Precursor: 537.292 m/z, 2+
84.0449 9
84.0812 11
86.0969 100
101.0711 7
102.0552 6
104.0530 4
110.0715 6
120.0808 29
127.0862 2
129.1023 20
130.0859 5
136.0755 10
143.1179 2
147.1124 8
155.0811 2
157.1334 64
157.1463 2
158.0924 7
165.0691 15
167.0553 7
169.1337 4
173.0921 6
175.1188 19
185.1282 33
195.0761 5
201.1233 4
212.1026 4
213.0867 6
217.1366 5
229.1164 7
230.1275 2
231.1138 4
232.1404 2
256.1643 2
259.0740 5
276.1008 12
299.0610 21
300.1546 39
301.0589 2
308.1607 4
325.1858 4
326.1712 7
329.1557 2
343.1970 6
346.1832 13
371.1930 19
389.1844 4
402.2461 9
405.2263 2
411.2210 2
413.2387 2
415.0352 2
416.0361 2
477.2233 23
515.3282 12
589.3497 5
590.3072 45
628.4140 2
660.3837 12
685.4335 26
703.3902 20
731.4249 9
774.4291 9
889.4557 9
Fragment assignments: 175.1188 (y1), 346.1832 (y3), 477.2233 (y4), 590.3072 (y5), 703.3902 (y6), 774.4291 (y7), 889.4557 (y8), 185.1282 (b2), 300.1546 (b3), 371.1930 (b4), 158.0924 (y1-17), 329.1557 (y3-17), 157.1334 (a2), 343.1970 (a4), 201.1233 (internal LD-28), 229.1164 (internal LD), 413.2387 (internal LDAI), 86.0969 (imm(L/I)), 104.0530 (imm(M))
Matches:
#1 ALDAILMGNR (confidence 99%)
PTMs: none
Share of listed intensity explained: 56%
Bond coverage: 7 of 9
Order not shown by the fragments: A1-L2, G8-N9

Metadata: The proteins underwent trypsin digestion. Recorded on Q Exactive.